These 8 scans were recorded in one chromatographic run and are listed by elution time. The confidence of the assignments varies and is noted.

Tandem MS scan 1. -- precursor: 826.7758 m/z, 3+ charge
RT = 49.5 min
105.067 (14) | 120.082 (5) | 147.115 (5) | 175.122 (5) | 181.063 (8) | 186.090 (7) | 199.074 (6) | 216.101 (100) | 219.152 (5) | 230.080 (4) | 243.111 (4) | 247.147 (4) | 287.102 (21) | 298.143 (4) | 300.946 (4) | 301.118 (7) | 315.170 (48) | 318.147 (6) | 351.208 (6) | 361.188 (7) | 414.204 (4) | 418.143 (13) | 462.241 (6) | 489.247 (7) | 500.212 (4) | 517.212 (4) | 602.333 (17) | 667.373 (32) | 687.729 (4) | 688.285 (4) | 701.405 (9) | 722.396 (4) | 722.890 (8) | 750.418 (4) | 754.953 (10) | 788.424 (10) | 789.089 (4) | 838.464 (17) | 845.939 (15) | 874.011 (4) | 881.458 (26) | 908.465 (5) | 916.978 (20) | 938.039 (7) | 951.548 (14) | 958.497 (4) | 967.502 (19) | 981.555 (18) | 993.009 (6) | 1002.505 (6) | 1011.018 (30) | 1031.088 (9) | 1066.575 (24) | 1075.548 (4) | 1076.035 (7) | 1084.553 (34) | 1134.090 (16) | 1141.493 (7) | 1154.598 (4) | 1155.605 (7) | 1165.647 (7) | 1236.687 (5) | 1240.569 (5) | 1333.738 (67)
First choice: (carb)-ADGMVSGATHPTGDTVRPALQIIK
Probability correct: 0.40
Matched peaks: 147.115 [y1]; 230.080 [b2]; 287.102 [b3]; 418.143 [b4]; 517.212 [b5]; 750.418 [y22³⁺]; 754.953 [y14²⁺]; 874.011 [y16²⁺]; 938.039 [y18²⁺]; 981.555 [y19²⁺]; 1031.088 [y20²⁺]

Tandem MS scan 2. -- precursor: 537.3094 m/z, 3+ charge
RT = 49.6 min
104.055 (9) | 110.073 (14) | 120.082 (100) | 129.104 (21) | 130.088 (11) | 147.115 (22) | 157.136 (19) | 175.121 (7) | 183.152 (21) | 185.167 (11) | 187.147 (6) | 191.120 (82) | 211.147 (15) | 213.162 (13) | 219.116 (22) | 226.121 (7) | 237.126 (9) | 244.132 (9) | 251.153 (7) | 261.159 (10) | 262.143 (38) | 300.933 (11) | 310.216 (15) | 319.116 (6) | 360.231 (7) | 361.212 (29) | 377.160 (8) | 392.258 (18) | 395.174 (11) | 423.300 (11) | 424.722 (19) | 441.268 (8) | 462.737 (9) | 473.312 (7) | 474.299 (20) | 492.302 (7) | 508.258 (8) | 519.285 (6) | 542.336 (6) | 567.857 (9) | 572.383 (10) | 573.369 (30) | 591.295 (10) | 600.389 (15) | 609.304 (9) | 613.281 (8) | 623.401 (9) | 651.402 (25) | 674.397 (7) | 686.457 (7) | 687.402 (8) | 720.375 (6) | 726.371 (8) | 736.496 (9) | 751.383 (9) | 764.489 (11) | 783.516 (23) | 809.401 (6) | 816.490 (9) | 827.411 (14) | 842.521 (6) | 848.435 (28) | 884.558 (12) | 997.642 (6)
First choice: AFEQHLTPIVIVN(deam)K
Probability correct: 0.95
PTMs: deamidation on N13 | Calculated monoisotopic mass: 1608.8875 Da | Explained intensity: 68% | Order not shown by the fragments: A1-F2, E3-Q4
Matched peaks: 110.073 [Imm-H]; 120.082 [Imm-F]; 129.104 [y1-H2O]; 130.088 [y1-NH3]; 147.115 [y1]; 183.152 [PI-CO internal]; 185.167 [IV-CO internal]; 191.120 [a2]; 211.147 [PI internal]; 213.162 [IV internal]; 219.116 [b2]; 244.132 [y2-H2O]; 251.153 [HL internal]; 262.143 [y2]; 310.216 [PIV internal]; 361.212 [y3]; 377.160 [EQH-H2O internal]; 392.258 [y7²⁺]; 395.174 [EQH internal]; 423.300 [PIVI internal]; 462.737 [b8²⁺]; 474.299 [y4]; 508.258 [EQHL internal]; 519.285 [b9²⁺]; 567.857 [y10²⁺]; 573.369 [y5]; 613.281 [b5]; 686.457 [y6]; 687.402 [y12-H2O²⁺]; 726.371 [b6]; 783.516 [y7]; 809.401 [b7-H2O]; 827.411 [b7]; 884.558 [y8]; 997.642 [y9]

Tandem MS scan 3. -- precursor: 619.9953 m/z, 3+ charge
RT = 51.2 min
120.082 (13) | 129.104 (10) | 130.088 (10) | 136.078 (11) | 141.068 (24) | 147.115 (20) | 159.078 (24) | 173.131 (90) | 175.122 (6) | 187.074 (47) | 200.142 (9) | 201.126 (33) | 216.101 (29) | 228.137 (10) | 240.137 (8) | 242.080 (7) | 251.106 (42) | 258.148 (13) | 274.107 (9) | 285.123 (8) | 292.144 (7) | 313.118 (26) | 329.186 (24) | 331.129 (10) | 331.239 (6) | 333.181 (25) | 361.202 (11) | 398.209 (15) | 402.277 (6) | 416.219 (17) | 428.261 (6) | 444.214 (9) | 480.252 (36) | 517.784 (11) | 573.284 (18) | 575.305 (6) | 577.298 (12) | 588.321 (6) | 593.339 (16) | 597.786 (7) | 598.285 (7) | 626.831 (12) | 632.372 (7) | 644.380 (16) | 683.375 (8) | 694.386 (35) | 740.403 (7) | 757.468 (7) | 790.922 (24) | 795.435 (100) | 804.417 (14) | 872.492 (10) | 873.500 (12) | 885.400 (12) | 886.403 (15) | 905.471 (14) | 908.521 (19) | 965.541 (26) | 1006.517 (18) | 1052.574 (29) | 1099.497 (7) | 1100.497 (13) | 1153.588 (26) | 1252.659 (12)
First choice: DYGPHPFAVDLNQAAIK isolated at M+2
Probability correct: 0.90
PTMs: none | Calculated monoisotopic mass: 1854.9264 Da | Explained intensity: 19% | Source protein: Cupin type-2 domain-containing protein (C122C_0152, A0ABP2B971) | Taxon: Leuconostoc gasicomitatum | Order not shown by the fragments: D1-A8, N12-Q13, A15-I16
Matched peaks: 120.082 [Imm-F]; 129.104 [y1-H2O]; 130.088 [y1-NH3]; 136.078 [Imm-Y]; 147.115 [y1]; 251.106 [a2]; 331.239 [y3]; 402.277 [y4]; 597.786 [b11-H2O²⁺]; 598.285 [b11-H2O²⁺ M+1]; 644.380 [y6]; 757.468 [y7]; 872.492 [y8]; 873.500 [y8 M+1]; 885.400 [b8]; 886.403 [b8 M+1]; 1099.497 [b10]; 1100.497 [b10 M+1]

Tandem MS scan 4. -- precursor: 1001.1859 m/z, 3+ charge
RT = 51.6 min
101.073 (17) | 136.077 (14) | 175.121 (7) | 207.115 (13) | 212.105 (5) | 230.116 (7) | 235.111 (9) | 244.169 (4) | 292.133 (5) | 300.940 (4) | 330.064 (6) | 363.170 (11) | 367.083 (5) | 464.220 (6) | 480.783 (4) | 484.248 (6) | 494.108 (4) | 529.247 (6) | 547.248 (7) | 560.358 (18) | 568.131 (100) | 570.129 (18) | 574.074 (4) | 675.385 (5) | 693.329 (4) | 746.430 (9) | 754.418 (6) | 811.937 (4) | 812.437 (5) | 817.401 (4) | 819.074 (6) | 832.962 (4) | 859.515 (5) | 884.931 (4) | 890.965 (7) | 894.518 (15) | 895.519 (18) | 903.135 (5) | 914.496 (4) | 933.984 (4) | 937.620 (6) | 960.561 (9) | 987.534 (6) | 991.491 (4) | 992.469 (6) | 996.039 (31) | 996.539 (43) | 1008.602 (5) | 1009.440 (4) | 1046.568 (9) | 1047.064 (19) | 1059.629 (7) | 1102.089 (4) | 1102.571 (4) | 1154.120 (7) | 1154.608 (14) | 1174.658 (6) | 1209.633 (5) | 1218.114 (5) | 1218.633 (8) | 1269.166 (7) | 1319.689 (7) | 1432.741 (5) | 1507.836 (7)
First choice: AYQTTQSQTPLGTN(deam)GYLDVTLADGTVKR isolated at M+2
Probability correct: 0.90
PTMs: deamidation on N14 | Calculated monoisotopic mass: 2998.4884 Da | Explained intensity: 49% | Source protein: Aspartyl/glutamyl-tRNA(Asn/Gln) amidotransferase subunit B (gatB, A0ABM9V7C8) | Taxon: Leuconostoc gasicomitatum | Order not shown by the fragments: A1-Y2, T5-Q6, S7-Q8, P10-L11, G12-T13, G15-L17, G24-K27
Matched peaks: 101.073 [Imm-Q]; 136.077 [Imm-Y]; 175.121 [y1]; 207.115 [a2]; 235.111 [b2]; 363.170 [b3]; 464.220 [b4]; 480.783 [y9²⁺]; 484.248 [PLGTN(deam) internal]; 560.358 [y5]; 675.385 [y6]; 693.329 [b6]; 746.430 [y7]; 754.418 [y14²⁺]; 811.937 [y15²⁺]; 812.437 [y15²⁺ M+1]; 859.515 [y8]; 890.965 [y17²⁺]; 960.561 [y9]; 987.534 [y19-NH3²⁺]; 996.039 [y19²⁺]; 996.539 [y19²⁺ M+1]; 1046.568 [y20²⁺]; 1047.064 [y20²⁺ M+1]; 1059.629 [y10]; 1102.089 [y21-NH3²⁺]; 1154.120 [y22²⁺]; 1174.658 [y11]; 1209.633 [y23-NH3²⁺]; 1507.836 [y14]

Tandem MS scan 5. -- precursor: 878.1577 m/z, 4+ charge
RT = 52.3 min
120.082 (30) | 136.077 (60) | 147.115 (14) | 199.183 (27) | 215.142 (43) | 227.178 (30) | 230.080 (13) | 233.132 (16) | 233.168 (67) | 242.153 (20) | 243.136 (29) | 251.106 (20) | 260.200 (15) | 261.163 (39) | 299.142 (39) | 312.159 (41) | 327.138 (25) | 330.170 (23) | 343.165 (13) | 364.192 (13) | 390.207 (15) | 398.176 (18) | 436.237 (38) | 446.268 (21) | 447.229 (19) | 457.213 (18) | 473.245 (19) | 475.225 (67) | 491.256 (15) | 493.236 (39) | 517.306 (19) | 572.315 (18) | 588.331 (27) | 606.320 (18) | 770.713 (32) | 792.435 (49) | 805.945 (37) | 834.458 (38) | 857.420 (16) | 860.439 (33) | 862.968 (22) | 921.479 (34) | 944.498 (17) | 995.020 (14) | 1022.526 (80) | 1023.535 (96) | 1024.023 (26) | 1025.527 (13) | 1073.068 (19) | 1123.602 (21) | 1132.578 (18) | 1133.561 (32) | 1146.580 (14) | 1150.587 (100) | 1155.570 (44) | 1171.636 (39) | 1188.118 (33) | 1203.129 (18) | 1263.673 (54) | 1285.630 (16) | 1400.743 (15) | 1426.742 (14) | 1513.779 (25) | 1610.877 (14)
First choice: no peptide assigned

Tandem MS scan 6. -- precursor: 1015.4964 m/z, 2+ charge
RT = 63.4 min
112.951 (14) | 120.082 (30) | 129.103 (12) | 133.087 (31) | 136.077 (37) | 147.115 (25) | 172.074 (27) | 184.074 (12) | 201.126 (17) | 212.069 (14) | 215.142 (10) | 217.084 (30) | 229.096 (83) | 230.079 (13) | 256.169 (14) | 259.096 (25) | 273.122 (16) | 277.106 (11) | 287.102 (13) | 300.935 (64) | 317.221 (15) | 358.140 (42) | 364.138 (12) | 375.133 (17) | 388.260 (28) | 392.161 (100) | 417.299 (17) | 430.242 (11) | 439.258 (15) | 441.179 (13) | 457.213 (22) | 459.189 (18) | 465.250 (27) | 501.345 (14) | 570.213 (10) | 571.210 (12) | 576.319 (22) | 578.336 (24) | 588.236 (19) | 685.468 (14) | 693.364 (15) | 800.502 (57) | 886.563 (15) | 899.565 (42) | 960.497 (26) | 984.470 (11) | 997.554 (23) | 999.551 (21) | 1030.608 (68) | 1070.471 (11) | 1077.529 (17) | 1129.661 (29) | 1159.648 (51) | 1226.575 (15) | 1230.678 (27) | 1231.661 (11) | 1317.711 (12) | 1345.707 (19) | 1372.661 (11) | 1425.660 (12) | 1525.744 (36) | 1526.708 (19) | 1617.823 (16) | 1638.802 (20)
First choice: NNYLN(deam)ALRPFLDSFSEE
Probability correct: 0.98
PTMs: deamidation on N5 | Calculated monoisotopic mass: 2028.9429 Da | Explained intensity: 29% | Order not shown by the fragments: N5-L7, P9-L11, D12-F14
Matched peaks: 120.082 [Imm-F]; 136.077 [Imm-Y]; 212.069 [b2-NH3]; 229.096 [b2]; 259.096 [y2-H2O]; 277.106 [y2]; 364.138 [y3]; 375.133 [b3-NH3]; 392.161 [b3]; 960.497 [b8]; 1070.471 [y9]; 1226.575 [y10]; 1317.711 [b11]; 1525.744 [y13]; 1638.802 [y14]

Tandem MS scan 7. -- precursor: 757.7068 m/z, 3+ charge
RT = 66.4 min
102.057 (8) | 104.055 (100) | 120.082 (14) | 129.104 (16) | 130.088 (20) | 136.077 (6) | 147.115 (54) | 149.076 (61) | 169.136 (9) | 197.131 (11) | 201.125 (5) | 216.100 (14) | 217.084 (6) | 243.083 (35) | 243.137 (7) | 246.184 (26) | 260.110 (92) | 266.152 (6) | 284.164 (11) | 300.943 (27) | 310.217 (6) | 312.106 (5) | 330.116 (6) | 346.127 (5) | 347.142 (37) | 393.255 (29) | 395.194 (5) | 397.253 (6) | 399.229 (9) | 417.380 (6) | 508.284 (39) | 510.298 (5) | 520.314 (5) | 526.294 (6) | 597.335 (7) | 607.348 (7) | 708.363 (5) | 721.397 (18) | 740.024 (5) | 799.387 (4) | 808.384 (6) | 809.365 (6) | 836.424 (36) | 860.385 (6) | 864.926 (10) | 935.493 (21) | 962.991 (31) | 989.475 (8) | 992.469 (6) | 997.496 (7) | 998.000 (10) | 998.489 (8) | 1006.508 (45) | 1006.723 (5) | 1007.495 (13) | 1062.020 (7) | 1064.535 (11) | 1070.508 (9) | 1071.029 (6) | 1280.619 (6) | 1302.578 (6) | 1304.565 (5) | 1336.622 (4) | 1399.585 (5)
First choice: MQSPVLEALSEEVDNVDFVK with a sodium ion in place of a proton (+21.982 Da); the site is not settled
Probability correct: 0.90
Matched peaks: 102.057 [Imm-E]; 104.055 [Imm-M]; 120.082 [Imm-F]; 129.104 [y1-H2O]; 130.088 [y1-NH3]; 147.115 [y1]; 197.131 [y3²⁺]; 201.125 [LS internal]; 216.100 [QS internal]; 243.083 [b2-NH3]; 243.137 [LE internal]; 246.184 [y2]; 260.110 [b2]; 266.152 [SPV-H2O internal]; 284.164 [SPV internal]; 310.217 [PVL internal]; 330.116 [b3-NH3]; 347.142 [b3]; 393.255 [y3]; 508.284 [y4]; 510.298 [PVLEA internal]; 607.348 [y5]; 721.397 [y6]; 799.387 [y14-H2O²⁺]; 808.384 [y14²⁺]; 836.424 [y7]; 864.926 [y15²⁺]; 935.493 [y8]; 962.991 [y17²⁺]; 997.496 [y18-H2O²⁺]; 998.000 [y18-NH3²⁺]; 1006.508 [y18²⁺]; 1062.020 [y19-NH3²⁺]; 1064.535 [y9]; 1336.622 [b12]

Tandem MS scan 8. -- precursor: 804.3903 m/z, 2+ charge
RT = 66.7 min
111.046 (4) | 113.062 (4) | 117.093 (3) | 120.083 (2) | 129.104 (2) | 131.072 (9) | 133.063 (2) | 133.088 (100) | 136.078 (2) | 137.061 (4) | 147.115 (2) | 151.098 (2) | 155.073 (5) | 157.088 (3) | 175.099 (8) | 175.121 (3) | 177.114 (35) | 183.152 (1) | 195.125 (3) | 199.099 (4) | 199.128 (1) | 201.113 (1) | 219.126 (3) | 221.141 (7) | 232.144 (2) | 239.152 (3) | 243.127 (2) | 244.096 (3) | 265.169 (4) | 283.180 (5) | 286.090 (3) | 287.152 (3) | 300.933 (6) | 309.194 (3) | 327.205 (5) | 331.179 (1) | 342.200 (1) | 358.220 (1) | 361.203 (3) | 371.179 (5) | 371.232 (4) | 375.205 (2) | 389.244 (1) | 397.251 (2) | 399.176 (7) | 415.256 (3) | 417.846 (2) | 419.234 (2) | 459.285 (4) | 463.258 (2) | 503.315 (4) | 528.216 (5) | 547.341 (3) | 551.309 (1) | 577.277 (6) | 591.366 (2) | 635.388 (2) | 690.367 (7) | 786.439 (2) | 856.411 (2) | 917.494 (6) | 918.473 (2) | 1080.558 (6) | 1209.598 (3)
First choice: MN(-nh3)GLEYNIISEWR
Probability correct: 0.70
Matched peaks: 136.078 [Imm-Y]; 175.121 [y1]; 286.090 [b3]; 361.203 [y2]; 371.179 [a4]; 399.176 [b4]; 528.216 [b5]; 577.277 [y4]; 690.367 [y5]; 917.494 [y7]; 1080.558 [y8]; 1209.598 [y9]

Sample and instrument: Conditions of this sample: material: bacterial cells; medium: meat simulation medium; time: exponential growth phase. The digesting enzyme was trypsin. Instrument = Q Exactive HF-X; fragmentation = HCD.